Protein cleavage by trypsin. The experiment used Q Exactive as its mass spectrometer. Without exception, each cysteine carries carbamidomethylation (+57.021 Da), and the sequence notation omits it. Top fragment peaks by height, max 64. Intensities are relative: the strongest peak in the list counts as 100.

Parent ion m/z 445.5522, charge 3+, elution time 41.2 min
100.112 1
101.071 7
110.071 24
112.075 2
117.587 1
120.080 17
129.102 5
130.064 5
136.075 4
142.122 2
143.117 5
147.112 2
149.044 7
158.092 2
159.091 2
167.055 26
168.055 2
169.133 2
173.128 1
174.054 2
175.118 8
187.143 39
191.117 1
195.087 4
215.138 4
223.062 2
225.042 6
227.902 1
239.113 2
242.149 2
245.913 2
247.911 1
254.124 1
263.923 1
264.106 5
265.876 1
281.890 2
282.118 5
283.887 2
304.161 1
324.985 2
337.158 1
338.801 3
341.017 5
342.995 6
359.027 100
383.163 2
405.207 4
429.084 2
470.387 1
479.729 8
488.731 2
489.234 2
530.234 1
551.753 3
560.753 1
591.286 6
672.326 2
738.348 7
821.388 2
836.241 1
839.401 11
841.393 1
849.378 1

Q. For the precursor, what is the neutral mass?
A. Neutral mass = 3 × (m/z − 1.00728) = 1333.635 Da.

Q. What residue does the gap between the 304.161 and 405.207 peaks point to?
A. A residue mass of 101.048, that of threonine (T), matches the observed gap of 101.046.

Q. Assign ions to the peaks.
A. y1 175.12, y2 304.16, y3 405.21, y4 591.29, y5 738.35, y6 839.40, y7(2+) 488.73, b2 215.14, y1-17 158.09, y6-18 821.39, y7-18(2+) 479.73, y9-18(2+) 551.75, a2 187.14, internal-SGH-18 264.11, internal-SGH 282.12, internal-SGHT 383.16, imm. H 110.07, imm. F 120.08, imm. W 159.09

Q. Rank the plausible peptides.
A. TLSGHTFWTER
Match confidence: confident, 99%

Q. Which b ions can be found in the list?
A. b2.

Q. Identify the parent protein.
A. Plastocyanin-like domain-containing protein (NITMOv2_3660, A0A0K2GHG0), residues 1127 to 1137.

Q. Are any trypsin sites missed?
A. No missed sites.